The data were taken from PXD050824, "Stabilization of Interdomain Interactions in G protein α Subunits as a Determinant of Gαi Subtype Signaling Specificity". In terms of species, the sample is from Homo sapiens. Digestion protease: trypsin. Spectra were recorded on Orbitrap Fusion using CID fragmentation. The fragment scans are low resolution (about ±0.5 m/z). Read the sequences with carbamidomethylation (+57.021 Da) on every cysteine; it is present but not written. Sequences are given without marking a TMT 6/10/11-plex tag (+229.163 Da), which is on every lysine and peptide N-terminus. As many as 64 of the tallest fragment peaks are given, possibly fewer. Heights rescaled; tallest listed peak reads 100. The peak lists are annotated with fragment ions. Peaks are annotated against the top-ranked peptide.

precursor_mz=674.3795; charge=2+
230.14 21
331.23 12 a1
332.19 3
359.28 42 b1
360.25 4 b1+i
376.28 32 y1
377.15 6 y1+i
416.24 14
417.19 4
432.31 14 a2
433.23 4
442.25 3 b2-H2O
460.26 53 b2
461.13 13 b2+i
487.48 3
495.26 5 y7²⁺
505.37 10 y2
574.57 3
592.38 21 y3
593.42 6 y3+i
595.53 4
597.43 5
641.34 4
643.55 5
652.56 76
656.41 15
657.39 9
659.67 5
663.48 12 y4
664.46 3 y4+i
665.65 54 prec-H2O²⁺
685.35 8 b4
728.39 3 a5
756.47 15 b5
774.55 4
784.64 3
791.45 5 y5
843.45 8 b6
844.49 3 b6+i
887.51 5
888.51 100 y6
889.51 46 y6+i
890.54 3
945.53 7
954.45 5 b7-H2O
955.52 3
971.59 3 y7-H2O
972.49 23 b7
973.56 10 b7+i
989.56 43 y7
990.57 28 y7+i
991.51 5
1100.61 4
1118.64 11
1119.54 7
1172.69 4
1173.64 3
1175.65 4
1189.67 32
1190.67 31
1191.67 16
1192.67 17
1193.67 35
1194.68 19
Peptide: ETPQASEK
P(correct): 0.99
PTMs: only the fixed ones
Formula: C52[13C]8H100N12[15N]2O20
Calculated monoisotopic mass: 1346.7447 Da
Precursor error: -0.2 ppm
Explained intensity: 60%
Bonds covered: 7 of 7
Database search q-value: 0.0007
Source protein: G protein-regulated inducer of neurite outgrowth 1 (GPRIN1, Q7Z2K8)
Measured neutral mass: 1346.744 Da
Order taken from the database: none